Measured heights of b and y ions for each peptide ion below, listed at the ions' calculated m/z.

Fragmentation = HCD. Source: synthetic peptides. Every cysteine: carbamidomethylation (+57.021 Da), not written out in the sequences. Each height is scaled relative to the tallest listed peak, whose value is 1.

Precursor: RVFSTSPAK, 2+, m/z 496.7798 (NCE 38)
678.357 ... 1.000 <b6>
147.113 ... 0.490 <y1>
315.203 ... 0.400 <y3>
846.447 ... 0.270 <b8>
218.150 ... 0.220 <y2>
591.325 ... 0.170 <b5>
490.277 ... 0.080 <b4>
403.245 ... 0.070 <b3>
775.410 ... 0.060 <b7>
402.235 ... 0.050 <y4>
256.177 ... 0.030 <b2>
737.383 ... 0.020 <y7>
836.451 ... 0.020 <y8>

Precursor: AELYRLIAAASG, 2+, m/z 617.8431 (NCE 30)
163.071 ... 1.000 <y2>
1001.578 ... 0.880 <b9>
1072.615 ... 0.780 <b10>
930.541 ... 0.580 <b8>
201.087 ... 0.300 <b2>
465.774 ... 0.290 <b8++>
234.108 ... 0.250 <y3>
501.293 ... 0.230 <b9++>
746.420 ... 0.140 <b6>
430.255 ... 0.130 <b7++>
921.515 ... 0.120 <y9>
1034.599 ... 0.120 <y10>
633.336 ... 0.100 <b5>
376.183 ... 0.090 <y5>
314.171 ... 0.070 <b3>
373.713 ... 0.060 <b6++>
305.146 ... 0.050 <y4>
580.327 ... 0.040 <b11++>

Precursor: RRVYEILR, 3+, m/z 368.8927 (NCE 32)
352.696 ... 1.000 <b5++>
175.119 ... 0.640 <y1>
530.330 ... 0.550 <y4>
401.287 ... 0.540 <y3>
288.203 ... 0.440 <y2>
409.238 ... 0.270 <b6++>
474.785 ... 0.230 <y7++>
157.108 ... 0.200 <b2++>
693.393 ... 0.190 <y5>
465.780 ... 0.100 <b7++>
792.461 ... 0.100 <y6>
704.384 ... 0.060 <b5>
265.668 ... 0.040 <y4++>
288.174 ... 0.040 <b4++>
817.468 ... 0.030 <b6>
206.643 ... 0.020 <b3++>
313.210 ... 0.020 <b2>
575.341 ... 0.010 <b4>

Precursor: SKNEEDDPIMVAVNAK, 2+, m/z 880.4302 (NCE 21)
942.544 ... 1.000 <y9>
818.316 ... 0.920 <b7>
502.298 ... 0.460 <y5>
1057.571 ... 0.390 <y10>
703.289 ... 0.360 <b6>
1258.562 ... 0.310 <b11>
216.134 ... 0.300 <b2>
1172.598 ... 0.290 <y11>
332.193 ... 0.280 <y3>
732.407 ... 0.240 <y7>
807.377 ... 0.210 <b15++>
1301.641 ... 0.190 <y12>
588.262 ... 0.180 <b5>
601.367 ... 0.180 <y6>
431.261 ... 0.090 <y4>
459.220 ... 0.090 <b4>
1028.453 ... 0.090 <b9>
1159.494 ... 0.080 <b10>
1544.726 ... 0.070 <y14>
772.867 ... 0.060 <y14++>
330.177 ... 0.050 <b3>
1430.683 ... 0.050 <y13>
1542.710 ... 0.050 <b14>

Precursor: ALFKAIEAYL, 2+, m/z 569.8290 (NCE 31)
844.493 ... 1.000 <b8>
132.102 ... 0.650 <y1>
295.165 ... 0.650 <y2>
773.456 ... 0.410 <b7>
1007.556 ... 0.260 <b9>
531.329 ... 0.240 <b5>
185.128 ... 0.200 <b2>
644.413 ... 0.180 <b6>
954.529 ... 0.160 <y8>
460.292 ... 0.100 <b4>
807.461 ... 0.080 <y7>

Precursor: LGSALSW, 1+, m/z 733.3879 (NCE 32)
329.182 ... 1.000 <b4>
292.129 ... 0.650 <y2>
205.097 ... 0.400 <y1>
258.145 ... 0.290 <b3>
442.266 ... 0.230 <b5>
405.213 ... 0.140 <y3>
171.113 ... 0.110 <b2>

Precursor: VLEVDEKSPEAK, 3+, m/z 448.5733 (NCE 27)
566.280 ... 1.000 <y10++>
622.822 ... 0.970 <y11++>
501.759 ... 0.310 <y9++>
213.160 ... 0.250 <b2>
531.277 ... 0.200 <y5>
218.150 ... 0.190 <y2>
903.442 ... 0.190 <y8>
452.225 ... 0.170 <y8++>
444.245 ... 0.140 <y4>
147.113 ... 0.120 <y1>
394.711 ... 0.110 <y7++>
659.372 ... 0.080 <y6>
788.415 ... 0.080 <y7>
1002.510 ... 0.070 <y9>
342.202 ... 0.060 <b3>
556.298 ... 0.020 <b5>

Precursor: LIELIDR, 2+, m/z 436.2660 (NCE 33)
645.357 ... 1.000 <y5>
516.314 ... 0.270 <y4>
758.441 ... 0.230 <y6>
175.119 ... 0.220 <y1>
227.175 ... 0.170 <b2>
403.230 ... 0.110 <y3>
290.146 ... 0.050 <y2>
356.218 ... 0.030 <b3>

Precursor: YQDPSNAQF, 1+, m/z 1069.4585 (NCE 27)
663.310 ... 1.000 <y6>
776.321 ... 0.700 <b7>
904.380 ... 0.350 <b8>
778.337 ... 0.300 <y7>
407.156 ... 0.190 <b3>
705.284 ... 0.180 <b6>
292.129 ... 0.070 <b2>
294.145 ... 0.070 <y2>
591.241 ... 0.070 <b5>
479.225 ... 0.030 <y4>
365.182 ... 0.020 <y3>
504.209 ... 0.020 <b4>
566.257 ... 0.020 <y5>
906.395 ... 0.020 <y8>

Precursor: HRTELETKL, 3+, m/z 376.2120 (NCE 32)
524.258 ... 1.000 <b4>
766.384 ... 0.960 <b6>
262.632 ... 0.880 <b4++>
383.696 ... 0.810 <b6++>
637.342 ... 0.630 <b5>
319.174 ... 0.600 <b5++>
132.102 ... 0.520 <y1>
294.167 ... 0.210 <b2>
434.220 ... 0.160 <b7++>
260.197 ... 0.120 <y2>
867.432 ... 0.120 <b7>
147.587 ... 0.100 <b2++>
198.111 ... 0.070 <b3++>
498.267 ... 0.060 <b8++>
361.245 ... 0.050 <y3>
395.215 ... 0.050 <b3>
490.287 ... 0.050 <y4>

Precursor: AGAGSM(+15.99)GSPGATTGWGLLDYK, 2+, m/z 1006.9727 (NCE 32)
1378.700 ... 1.000 <y13>
708.393 ... 0.290 <y6>
310.176 ... 0.280 <y2>
1522.754 ... 0.210 <y15>
951.493 ... 0.200 <y8>
538.287 ... 0.150 <y4>
1153.589 ... 0.150 <y10>
425.203 ... 0.140 <y3>
894.472 ... 0.140 <y7>
1052.541 ... 0.140 <y9>
147.113 ... 0.120 <y1>
1281.647 ... 0.110 <y12>
1465.732 ... 0.090 <y14>
1224.626 ... 0.080 <y11>
689.854 ... 0.060 <y13++>
635.245 ... 0.040 <b8>
651.371 ... 0.040 <y5>
1362.574 ... 0.030 <b16>

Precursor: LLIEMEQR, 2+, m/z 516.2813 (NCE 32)
805.387 ... 1.000 <y6>
692.303 ... 0.640 <y5>
227.175 ... 0.450 <b2>
563.261 ... 0.380 <y4>
432.220 ... 0.150 <y3>
918.471 ... 0.150 <y7>
303.178 ... 0.130 <y2>
175.119 ... 0.100 <y1>
403.197 ... 0.030 <y6++>
340.259 ... 0.020 <b3>

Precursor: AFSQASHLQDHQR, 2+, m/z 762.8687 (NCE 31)
440.236 ... 1.000 <y3>
1020.497 ... 0.670 <y8>
653.816 ... 0.620 <y11++>
796.406 ... 0.600 <y6>
933.465 ... 0.540 <y7>
1091.534 ... 0.540 <y9>
683.322 ... 0.530 <y5>
219.113 ... 0.310 <b2>
1085.501 ... 0.250 <b10>
1306.625 ... 0.240 <y11>
175.119 ... 0.230 <y1>
510.752 ... 0.220 <y8++>
555.263 ... 0.220 <y4>
546.271 ... 0.210 <y9++>
467.236 ... 0.190 <y7++>
303.178 ... 0.180 <y2>
842.416 ... 0.160 <b8>
727.350 ... 0.150 <y12++>
729.331 ... 0.150 <b7>
1219.593 ... 0.090 <y10>
306.145 ... 0.080 <b3>
505.241 ... 0.080 <b5>
610.300 ... 0.080 <y10++>
970.474 ... 0.080 <b9>
592.273 ... 0.060 <b6>
434.203 ... 0.050 <b4>
1222.560 ... 0.050 <b11>
1350.619 ... 0.050 <b12>

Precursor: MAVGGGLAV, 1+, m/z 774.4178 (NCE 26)
586.302 ... 1.000 <b7>
657.339 ... 0.840 <b8>
572.340 ... 0.380 <y7>
473.218 ... 0.310 <b6>
473.272 ... 0.260 <y6>
416.196 ... 0.130 <b5>
203.085 ... 0.090 <b2>
302.153 ... 0.080 <b3>
359.175 ... 0.070 <b4>
189.123 ... 0.060 <y2>
416.250 ... 0.060 <y5>
643.377 ... 0.030 <y8>
302.207 ... 0.020 <y3>
359.229 ... 0.020 <y4>